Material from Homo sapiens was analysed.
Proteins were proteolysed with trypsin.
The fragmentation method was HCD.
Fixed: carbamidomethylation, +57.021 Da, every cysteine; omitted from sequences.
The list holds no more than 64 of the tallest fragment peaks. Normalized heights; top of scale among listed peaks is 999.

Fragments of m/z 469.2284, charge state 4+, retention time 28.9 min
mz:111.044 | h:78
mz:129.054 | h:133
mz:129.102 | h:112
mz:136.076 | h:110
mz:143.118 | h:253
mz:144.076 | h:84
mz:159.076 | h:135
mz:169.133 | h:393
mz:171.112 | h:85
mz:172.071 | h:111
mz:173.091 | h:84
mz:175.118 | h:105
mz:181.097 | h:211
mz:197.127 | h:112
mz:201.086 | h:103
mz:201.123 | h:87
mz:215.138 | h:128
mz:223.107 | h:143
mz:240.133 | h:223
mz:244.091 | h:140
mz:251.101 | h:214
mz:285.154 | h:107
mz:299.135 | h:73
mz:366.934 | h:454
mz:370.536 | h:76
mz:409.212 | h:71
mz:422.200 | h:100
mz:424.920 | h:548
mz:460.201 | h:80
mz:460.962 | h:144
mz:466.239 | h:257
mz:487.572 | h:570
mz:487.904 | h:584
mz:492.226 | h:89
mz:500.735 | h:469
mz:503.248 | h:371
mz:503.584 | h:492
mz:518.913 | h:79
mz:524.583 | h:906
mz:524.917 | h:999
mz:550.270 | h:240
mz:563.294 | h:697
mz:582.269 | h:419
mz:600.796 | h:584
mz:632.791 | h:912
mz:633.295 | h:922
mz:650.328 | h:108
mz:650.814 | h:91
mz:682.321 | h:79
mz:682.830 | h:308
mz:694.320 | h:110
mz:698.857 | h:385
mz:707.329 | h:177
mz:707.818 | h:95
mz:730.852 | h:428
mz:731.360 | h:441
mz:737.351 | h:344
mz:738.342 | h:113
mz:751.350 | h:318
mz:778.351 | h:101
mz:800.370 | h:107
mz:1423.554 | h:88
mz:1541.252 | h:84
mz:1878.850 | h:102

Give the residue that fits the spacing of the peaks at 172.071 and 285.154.
With a residue mass of 113.084, leucine or isoleucine (L/I) matches the gap of 113.083.

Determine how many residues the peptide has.
The peptide has 16 residues.

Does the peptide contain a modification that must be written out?
Yes, it carries oxidation on M14.

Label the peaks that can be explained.
m/z 175.118: y1
m/z 500.735: y8(2+)
m/z 582.269: y9(2+)
m/z 632.791: y10(2+)
m/z 422.200: y10(3+)
m/z 682.321: y11(2+)
m/z 730.852: y12(2+)
m/z 487.572: y12(3+)
m/z 172.071: b2
m/z 285.154: b3
m/z 492.226: y8-NH3(2+)
m/z 550.270: y9-CH4SO(2+)
m/z 600.796: y10-CH4SO(2+)
m/z 650.328: y11-CH4SO(2+)
m/z 698.857: y12-CH4SO(2+)
m/z 144.076: a2
m/z 136.076: imm Y
m/z 487.904: y12(3+) isotope
m/z 633.295: y10(2+) isotope
m/z 731.360: y12(2+) isotope

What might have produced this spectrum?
{"NGLEPVTYHRGQEM[+15.9949]AR": "99%"}

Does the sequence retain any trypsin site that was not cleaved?
The enzyme failed to cut after R10, giving a count of 1.

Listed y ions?
y1, y8, y9, y10, y11 and y12.